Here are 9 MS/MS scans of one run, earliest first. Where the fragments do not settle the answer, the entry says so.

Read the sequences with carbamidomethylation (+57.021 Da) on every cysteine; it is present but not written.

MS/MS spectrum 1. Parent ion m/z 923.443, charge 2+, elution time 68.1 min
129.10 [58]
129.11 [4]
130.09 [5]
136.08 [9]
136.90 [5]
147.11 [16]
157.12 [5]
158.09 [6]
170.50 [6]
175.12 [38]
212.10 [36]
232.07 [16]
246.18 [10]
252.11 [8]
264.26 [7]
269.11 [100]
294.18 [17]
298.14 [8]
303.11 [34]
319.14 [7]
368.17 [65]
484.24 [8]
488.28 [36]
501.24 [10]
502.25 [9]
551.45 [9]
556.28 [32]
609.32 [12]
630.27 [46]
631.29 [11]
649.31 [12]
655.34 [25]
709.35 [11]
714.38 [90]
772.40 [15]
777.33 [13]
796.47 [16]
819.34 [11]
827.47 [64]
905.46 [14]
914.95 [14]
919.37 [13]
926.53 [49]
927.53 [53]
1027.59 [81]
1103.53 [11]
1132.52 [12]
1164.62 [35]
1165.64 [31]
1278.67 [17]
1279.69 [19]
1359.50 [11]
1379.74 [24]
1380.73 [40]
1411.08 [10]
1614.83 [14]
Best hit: ACAYTN[Deamidated]HTVLPEALER
Estimated probability: 90%
Alternatives: none
Intensity explained: 47% | Bonds covered: 11 of 15 | Source protein: Alpha-1,4 glucan phosphorylase (MEDL_3812, A0A8S3PZL0) | Species: Mytilus edulis
Ion assignments:
mz,ion
136.08,imm(Y)
158.09,y1-NH3
175.12,y1
232.07,b2
298.14,int PEA
303.11,b3
488.28,y4
714.38,y6
772.40,y13++
827.47,y7
914.95,parent-NH3++
926.53,y8
927.53,y8 isotope
1027.59,y9
1132.52,b10
1164.62,y10
1279.69,y11
1380.73,y12
1614.83,y14

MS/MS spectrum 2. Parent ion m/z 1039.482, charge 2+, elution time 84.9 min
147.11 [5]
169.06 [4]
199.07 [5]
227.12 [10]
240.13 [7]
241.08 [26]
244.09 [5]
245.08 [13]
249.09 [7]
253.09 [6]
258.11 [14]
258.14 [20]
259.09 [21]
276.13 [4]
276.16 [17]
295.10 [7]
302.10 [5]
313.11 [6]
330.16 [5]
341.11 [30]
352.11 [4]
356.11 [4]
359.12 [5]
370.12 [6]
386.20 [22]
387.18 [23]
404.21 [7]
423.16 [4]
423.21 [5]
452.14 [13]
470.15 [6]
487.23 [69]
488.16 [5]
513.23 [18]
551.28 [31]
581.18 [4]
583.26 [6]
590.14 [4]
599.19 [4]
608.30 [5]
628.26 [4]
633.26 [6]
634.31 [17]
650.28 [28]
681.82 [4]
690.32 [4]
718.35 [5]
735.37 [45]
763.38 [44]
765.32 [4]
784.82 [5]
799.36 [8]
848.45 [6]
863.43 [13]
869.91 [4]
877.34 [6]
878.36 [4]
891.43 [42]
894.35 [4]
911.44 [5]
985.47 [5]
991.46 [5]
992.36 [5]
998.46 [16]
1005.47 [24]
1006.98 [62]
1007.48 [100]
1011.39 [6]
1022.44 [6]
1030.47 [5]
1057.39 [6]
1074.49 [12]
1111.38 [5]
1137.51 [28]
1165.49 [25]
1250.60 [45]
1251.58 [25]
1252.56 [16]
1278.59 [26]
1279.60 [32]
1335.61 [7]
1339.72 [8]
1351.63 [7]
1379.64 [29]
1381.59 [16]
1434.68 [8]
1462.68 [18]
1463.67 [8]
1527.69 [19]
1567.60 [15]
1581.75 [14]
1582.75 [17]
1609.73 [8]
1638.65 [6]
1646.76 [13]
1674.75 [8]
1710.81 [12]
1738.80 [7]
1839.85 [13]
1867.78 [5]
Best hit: SRQDYIQNCITM[Oxidation]FQEK with an M+1 precursor
Estimated probability: 99%
Alternatives: none
Intensity explained: 55% | Bonds covered: 12 of 15
Ion assignments:
mz,ion
147.11,y1
227.12,b2-NH3
258.14,y2-H2O
276.16,y2
386.20,y3-H2O
387.18,y3-NH3
404.21,y3
487.23,b4
551.28,y4
583.26,b9++
633.26,b5-NH3
650.28,b5
681.82,b11-NH3++
690.32,b11++
735.37,a6
763.38,b6
799.36,y6
848.45,y7-CH4SO
891.43,b7
1005.47,b8
1006.98,parent-CH4SO++
1007.48,parent-CH4SO++ isotope
1030.47,parent-NH3++
1137.51,a9
1165.49,b9
1250.60,a10
1278.59,b10
1279.60,b10 isotope
1351.63,a11
1379.64,b11

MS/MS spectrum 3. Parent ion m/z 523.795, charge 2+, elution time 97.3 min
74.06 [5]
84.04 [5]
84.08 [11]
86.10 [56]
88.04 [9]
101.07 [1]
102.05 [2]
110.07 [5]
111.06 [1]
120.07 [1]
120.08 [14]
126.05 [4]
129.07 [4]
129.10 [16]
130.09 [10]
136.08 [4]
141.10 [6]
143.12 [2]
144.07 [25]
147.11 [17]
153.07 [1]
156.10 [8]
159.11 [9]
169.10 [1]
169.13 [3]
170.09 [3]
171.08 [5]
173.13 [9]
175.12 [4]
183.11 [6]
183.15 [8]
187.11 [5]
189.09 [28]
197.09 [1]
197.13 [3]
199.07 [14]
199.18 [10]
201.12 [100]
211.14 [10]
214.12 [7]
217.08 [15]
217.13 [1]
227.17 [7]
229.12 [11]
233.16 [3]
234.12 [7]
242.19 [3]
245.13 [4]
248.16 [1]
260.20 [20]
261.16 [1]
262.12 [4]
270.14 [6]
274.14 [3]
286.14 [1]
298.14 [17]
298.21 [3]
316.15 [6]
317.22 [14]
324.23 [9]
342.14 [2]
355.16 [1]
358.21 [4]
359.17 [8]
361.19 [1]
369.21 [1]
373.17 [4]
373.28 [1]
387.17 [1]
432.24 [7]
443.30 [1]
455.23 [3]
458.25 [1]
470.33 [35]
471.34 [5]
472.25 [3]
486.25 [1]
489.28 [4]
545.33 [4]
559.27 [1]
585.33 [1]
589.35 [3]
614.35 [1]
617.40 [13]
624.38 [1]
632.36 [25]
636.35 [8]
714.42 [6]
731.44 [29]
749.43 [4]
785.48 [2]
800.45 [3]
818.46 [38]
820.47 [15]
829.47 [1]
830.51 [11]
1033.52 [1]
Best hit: DTVNFPILK
Estimated probability: 90%
Alternatives: none
Intensity explained: 44% | Bonds covered: 7 of 8
Ion assignments:
mz,ion
74.06,imm(T)
84.08,imm(K-NH3)
86.10,imm(L/I)
88.04,a1
120.08,imm(F)
129.10,y1-H2O
130.09,y1-NH3
147.11,y1
189.09,a2
199.07,b2-H2O
217.08,b2
242.19,y2-H2O
260.20,y2
298.14,b3-H2O
316.15,b3
324.23,int PIL
358.21,int FPI
359.17,int NFP
361.19,int VNF
373.28,y3
470.33,y4
472.25,int NFPI
617.40,y5
714.42,y6-NH3
731.44,y6
830.51,y7

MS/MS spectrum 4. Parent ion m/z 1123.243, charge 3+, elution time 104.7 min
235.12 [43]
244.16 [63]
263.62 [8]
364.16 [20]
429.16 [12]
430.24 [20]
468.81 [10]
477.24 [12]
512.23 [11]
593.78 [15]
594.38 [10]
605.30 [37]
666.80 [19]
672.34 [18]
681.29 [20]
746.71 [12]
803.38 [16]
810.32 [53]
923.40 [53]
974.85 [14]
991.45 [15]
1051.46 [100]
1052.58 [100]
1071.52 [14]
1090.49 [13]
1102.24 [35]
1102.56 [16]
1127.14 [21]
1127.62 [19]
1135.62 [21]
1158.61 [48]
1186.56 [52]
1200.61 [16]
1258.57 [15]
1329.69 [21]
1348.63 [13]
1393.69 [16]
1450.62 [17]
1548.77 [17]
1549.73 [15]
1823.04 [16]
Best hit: STEEPHELQPTTVVGVVGIGHM[Oxidation]PGIIQNWPK with an M+1 precursor
Estimated probability: 90%
Alternatives: none
Intensity explained: 64% | Bonds covered: 11 of 30 | Source protein: TraB domain-containing protein (MEDL_27325, A0A8S3RWN0) | Species: Mytilus edulis
Ion assignments:
mz,ion
235.12,int PH
244.16,y2
429.16,b4-H2O
430.24,y3
605.30,int PHELQ
666.80,b12-H2O++
672.34,y5
681.29,b6
803.38,b15++
810.32,b7
923.40,b8
1051.46,b9
1052.58,y9
1135.62,y10-CH4SO
1158.61,y22++
1329.69,y12-CH4SO
1393.69,y12
1548.77,b14

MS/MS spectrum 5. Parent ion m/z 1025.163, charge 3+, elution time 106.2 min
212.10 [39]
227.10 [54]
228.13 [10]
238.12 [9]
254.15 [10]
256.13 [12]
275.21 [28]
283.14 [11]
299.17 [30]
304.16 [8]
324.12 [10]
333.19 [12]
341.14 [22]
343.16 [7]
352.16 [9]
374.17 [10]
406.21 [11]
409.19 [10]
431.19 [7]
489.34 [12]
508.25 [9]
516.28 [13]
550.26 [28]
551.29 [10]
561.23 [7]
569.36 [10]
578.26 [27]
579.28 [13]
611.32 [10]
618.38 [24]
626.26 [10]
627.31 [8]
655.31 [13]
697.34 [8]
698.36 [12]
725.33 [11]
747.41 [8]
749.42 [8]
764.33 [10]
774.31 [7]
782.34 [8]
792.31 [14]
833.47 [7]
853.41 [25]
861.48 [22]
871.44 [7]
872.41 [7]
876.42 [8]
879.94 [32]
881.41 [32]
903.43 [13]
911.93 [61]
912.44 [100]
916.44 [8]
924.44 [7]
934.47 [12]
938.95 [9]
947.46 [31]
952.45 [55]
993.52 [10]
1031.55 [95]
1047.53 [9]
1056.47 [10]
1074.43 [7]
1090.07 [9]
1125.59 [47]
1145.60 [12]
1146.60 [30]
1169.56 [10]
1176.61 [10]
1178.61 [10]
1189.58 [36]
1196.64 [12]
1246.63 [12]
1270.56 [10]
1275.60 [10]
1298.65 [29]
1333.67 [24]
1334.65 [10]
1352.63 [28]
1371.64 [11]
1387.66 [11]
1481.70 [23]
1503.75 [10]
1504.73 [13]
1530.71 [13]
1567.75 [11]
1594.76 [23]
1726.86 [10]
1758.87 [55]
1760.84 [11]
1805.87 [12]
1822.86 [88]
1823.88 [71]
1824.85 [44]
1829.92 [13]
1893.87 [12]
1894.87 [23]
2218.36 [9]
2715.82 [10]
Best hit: AINPEFGFFGVAPGTSM[Oxidation]STNPNAMETIKK with an M+1 precursor
Estimated probability: 90%
Alternatives: none
Intensity explained: 46% | Bonds covered: 13 of 28 | Source protein: phosphoenolpyruvate carboxykinase (GTP) (MEDL_62346, A0A8S3VAP4) | Species: Mytilus edulis
Ion assignments:
mz,ion
228.13,int GVA
238.12,int PGT-H2O
256.13,int PGT
275.21,y2
283.14,int PNA
299.17,b3
304.16,int FGV
341.14,int NPE
343.16,int PGTS
352.16,int FGF
374.17,int PEF
409.19,int GFFG
431.19,int PEFG
489.34,y4
516.28,y9++
578.26,int PEFGF
618.38,y5
655.31,b6-NH3
725.33,int PEFGFF
749.42,y6
876.42,b8
879.94,y17-CH4SO++
903.43,y17-NH3++
911.93,y17++
912.44,y17++ isotope
938.95,y18-NH3++
947.46,y18++
1031.55,y9
1145.60,y10
1146.60,y10 isotope
1246.63,y11
1333.67,y12
1387.66,y26++
1503.75,y14-CH4SO
1567.75,y14
1758.87,y17-CH4SO
1822.86,y17

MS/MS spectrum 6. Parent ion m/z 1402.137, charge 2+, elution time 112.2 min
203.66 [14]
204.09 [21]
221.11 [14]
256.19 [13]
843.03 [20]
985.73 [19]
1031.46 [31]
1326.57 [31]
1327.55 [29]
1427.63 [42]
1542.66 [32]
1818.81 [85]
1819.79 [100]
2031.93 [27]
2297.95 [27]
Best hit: AQVDPTCLVYLDTPAQTYSTNECR with an M+1 precursor
Estimated probability: 55%
Alternatives: none
Ion assignments:
mz,ion
1326.57,y11
1427.63,y12
1542.66,y13
1818.81,y15

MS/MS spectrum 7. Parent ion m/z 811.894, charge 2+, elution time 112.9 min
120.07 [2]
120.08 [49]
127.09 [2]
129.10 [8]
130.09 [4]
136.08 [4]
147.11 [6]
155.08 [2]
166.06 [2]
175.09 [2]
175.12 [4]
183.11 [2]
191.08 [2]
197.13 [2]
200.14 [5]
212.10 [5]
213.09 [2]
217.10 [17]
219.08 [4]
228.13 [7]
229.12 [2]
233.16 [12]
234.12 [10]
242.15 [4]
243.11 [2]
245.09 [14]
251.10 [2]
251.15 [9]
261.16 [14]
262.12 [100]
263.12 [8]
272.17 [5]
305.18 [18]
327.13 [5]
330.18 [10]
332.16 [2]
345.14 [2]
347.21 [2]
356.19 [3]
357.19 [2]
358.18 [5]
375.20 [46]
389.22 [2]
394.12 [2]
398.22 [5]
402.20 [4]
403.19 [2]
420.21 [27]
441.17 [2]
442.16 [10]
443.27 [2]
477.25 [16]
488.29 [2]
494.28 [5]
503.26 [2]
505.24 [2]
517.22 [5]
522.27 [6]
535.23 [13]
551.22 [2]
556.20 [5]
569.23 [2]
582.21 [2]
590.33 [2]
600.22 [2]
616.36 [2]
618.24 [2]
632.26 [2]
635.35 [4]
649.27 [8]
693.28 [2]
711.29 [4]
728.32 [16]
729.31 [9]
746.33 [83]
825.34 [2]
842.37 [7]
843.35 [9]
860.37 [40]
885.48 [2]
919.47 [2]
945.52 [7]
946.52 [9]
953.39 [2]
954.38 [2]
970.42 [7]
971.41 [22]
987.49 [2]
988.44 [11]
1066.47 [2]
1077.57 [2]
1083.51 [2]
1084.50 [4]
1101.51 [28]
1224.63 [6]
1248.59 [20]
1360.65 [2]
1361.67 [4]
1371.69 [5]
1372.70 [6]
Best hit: FNLFLQNPNDN[Deamidated]GTK
Estimated probability: 99%
Alternatives: none
Intensity explained: 78% | Bonds covered: 11 of 13 | Source protein: CLIC2 (MEDL_67841, A0A8S3VMX2) | Species: Mytilus edulis
Ion assignments:
mz,ion
120.08,imm(F)
129.10,y1-H2O
130.09,y1-NH3
147.11,y1
200.14,int NL-CO
212.10,int NP
228.13,int NL
233.16,int LF-CO
234.12,a2
242.15,int LQ
243.11,int QN
245.09,b2-NH3
261.16,int LF
262.12,b2
305.18,y3
327.13,int PND
347.21,a3
356.19,int LQN
357.19,b3-H2O
358.18,b3-NH3
375.20,b3
389.22,int FLQ
402.20,y4-H2O
420.21,y4
441.17,int NPND
442.16,int PNDN[Deamidated]
488.29,int NLFL
494.28,a4
503.26,int FLQN
505.24,b4-NH3
517.22,y5-H2O
522.27,b4
535.23,y5
635.35,b5
649.27,y6
728.32,y7-H2O
729.31,y7-NH3
746.33,y7
842.37,y8-H2O
843.35,y8-NH3
860.37,y8
970.42,y9-H2O
971.41,y9-NH3
988.44,y9
1083.51,y10-H2O
1084.50,y10-NH3
1101.51,y10
1248.59,y11
1361.67,y12

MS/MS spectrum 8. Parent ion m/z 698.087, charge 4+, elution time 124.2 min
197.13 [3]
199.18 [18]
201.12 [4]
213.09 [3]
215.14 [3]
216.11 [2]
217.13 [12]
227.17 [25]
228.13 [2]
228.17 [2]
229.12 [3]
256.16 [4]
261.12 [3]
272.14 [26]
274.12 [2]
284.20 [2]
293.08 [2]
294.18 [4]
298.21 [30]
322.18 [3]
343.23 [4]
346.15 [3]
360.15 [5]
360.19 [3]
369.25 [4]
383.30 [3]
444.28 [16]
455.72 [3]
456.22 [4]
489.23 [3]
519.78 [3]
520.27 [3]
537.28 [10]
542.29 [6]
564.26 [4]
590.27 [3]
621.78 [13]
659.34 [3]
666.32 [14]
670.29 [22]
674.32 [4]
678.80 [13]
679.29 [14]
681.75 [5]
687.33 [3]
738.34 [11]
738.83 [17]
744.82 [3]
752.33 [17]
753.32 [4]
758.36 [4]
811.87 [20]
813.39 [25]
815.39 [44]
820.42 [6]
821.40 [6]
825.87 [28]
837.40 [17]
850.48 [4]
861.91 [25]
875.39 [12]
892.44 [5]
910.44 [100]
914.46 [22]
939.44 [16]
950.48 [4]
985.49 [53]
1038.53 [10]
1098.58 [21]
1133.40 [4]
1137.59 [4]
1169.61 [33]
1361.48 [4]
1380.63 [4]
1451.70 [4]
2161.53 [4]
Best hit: RDPWDSVRN[Deamidated]DNFFVKPFESQFR with an M+2 precursor
Estimated probability: 90%
Alternatives: none
Intensity explained: 41% | Bonds covered: 13 of 21 | Source protein: CRYAB (MEDL_63267, A0A8S3VBZ7) | Species: Mytilus edulis
Ion assignments:
mz,ion
272.14,b2
322.18,y2
455.72,y7++
456.22,y7++ isotope
519.78,y8++
537.28,y4
564.26,b9++
621.78,b10++
666.32,y5
670.29,b5
678.80,b11++
679.29,b11++ isotope
752.33,b12++
813.39,y6
825.87,b13++
875.39,b14++
892.44,y7-H2O
910.44,y7
939.44,b15++
1038.53,y8
1137.59,y9

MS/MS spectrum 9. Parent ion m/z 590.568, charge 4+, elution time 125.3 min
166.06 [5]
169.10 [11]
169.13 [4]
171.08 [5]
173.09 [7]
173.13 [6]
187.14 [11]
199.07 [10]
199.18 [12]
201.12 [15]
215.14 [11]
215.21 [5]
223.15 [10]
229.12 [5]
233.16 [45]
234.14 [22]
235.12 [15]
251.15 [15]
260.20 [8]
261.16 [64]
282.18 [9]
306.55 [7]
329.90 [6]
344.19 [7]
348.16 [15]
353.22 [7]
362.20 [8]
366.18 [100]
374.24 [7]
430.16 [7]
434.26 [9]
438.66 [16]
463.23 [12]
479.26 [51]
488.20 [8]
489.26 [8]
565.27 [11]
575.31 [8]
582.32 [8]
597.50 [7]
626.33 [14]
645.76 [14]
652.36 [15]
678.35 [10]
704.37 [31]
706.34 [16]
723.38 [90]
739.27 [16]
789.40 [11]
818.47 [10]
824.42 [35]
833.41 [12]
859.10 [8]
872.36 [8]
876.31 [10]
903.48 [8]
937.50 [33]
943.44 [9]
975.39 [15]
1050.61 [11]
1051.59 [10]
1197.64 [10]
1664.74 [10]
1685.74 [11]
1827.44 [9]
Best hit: DLHLPQENTLFLLTPHLDNK with an M+1 precursor
Estimated probability: 98%
Alternatives: none
Intensity explained: 58% | Bonds covered: 12 of 19 | Source protein: FAF1 (MEDL_24155, A0A8S3RP21) | Species: Mytilus edulis
Ion assignments:
mz,ion
187.14,int TL-CO
201.12,a2
215.14,int TL
223.15,int LH-CO
229.12,b2
235.12,int PH
251.15,int LH
261.16,y2
348.16,b3-H2O
362.20,y6++
366.18,b3
374.24,int LFL
463.23,int PHLD
479.26,b4
489.26,y4
626.33,y5
704.37,b6
706.34,y6-NH3
723.38,y6
824.42,y7
833.41,b7
937.50,y8
1050.61,y9

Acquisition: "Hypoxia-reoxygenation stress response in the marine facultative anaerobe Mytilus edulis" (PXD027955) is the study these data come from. The sample derives from Mytilus edulis. Experimental condition: material: digestive gland mitochondria; extract: phosphoprotein enrichment; treatment: hypoxia-reoxygenation (10 min anoxia, 15 min reoxygenation). The protease here was trypsin. Acquired on Q Exactive.